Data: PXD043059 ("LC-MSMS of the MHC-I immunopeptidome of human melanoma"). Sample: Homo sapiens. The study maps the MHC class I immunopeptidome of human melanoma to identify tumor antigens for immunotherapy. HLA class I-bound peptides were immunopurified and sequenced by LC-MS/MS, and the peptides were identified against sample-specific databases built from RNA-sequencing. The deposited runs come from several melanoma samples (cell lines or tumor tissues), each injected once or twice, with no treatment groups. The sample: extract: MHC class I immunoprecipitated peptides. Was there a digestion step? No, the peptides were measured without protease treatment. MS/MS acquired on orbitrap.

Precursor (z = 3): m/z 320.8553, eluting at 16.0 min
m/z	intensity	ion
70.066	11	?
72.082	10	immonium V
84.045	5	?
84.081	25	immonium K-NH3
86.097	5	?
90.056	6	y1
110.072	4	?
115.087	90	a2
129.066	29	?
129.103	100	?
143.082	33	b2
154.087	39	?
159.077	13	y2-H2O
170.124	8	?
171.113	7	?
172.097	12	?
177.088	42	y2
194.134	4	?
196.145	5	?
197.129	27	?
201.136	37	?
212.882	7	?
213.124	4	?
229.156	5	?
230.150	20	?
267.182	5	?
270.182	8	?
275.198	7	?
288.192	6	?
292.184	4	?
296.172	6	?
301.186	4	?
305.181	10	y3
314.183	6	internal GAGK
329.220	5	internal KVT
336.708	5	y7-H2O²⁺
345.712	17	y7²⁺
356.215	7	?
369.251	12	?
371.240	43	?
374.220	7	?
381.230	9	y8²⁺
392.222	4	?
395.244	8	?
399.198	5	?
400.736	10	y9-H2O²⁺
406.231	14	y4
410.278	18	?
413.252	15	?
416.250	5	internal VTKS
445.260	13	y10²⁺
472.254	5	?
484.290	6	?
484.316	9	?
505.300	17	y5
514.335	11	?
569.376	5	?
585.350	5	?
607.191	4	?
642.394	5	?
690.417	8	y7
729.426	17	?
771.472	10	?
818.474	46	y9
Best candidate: AAGAGKVTKSA (confident)
PTMs: none
Elemental formula: C40H73N13O14
Backbone bonds with an ion: 9 of 10
Observed mass: 959.544 Da